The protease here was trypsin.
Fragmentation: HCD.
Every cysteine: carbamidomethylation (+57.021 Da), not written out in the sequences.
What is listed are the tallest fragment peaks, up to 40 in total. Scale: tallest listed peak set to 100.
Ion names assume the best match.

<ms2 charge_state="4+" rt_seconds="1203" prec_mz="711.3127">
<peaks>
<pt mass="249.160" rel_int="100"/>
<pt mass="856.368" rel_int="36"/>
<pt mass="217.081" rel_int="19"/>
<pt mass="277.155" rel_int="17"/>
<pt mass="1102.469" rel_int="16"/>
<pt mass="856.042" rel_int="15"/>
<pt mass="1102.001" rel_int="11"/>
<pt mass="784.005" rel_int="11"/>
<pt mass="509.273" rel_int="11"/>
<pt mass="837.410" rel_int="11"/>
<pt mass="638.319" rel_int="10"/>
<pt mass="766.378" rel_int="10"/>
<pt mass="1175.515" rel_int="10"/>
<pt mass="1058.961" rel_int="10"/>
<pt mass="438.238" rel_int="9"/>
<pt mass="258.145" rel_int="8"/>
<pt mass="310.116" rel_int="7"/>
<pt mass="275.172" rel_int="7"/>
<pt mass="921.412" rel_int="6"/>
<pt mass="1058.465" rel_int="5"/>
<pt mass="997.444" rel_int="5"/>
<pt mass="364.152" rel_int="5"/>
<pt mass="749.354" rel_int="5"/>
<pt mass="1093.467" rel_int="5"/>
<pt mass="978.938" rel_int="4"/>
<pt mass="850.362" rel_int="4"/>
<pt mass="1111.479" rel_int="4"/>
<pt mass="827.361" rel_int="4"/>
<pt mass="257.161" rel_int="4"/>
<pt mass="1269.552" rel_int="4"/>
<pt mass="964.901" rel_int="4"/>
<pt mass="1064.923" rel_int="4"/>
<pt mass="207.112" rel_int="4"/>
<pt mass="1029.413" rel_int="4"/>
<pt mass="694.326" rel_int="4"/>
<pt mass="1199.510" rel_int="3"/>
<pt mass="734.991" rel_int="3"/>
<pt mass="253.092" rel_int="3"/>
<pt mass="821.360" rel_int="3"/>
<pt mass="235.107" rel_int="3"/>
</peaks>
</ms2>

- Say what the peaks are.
  275.172 = y2+ +QK | 438.238 = y3+ +Y | 509.273 = y4+ +A | 638.319 = y5+ +E | 766.378 = y6+ +Q | 837.410 = y7+ +A | 997.444 = y8+ +C | 1111.479 = y9+ +N | 1269.552 = y11+ +AS | 1058.465 = y18++ | 734.991 = y19+++ +S | 1175.515 = y20++ +F | 784.005 = y20+++ | 856.042 = y22+++ +SE | 277.155 = b2+ +YI | 257.161 = y2-H2O+ | 258.145 = y2-NH3+ | 749.354 = y6-NH3+ | 1093.467 = y9-H2O+ | 249.160 = a2+ | 207.112 = int FS-CO | 217.081 = int SE | 235.107 = int FS | 364.152 = int SEF | 1058.961 = y18++ isotope

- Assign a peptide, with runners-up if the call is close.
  {"YISEFSCDEGKKEASNCAQEAYQK": "99%"}

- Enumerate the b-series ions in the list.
  b2.

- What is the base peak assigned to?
  The ion at m/z 249.160 is a2+, corresponding to the first 2 residues (YI), charge 1+, minus CO.

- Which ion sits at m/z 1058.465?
  m/z: 1058.465 | Ion: y18++ | Description: the last 18 residues (CDEGKKEASNCAQEAYQK), charge 2+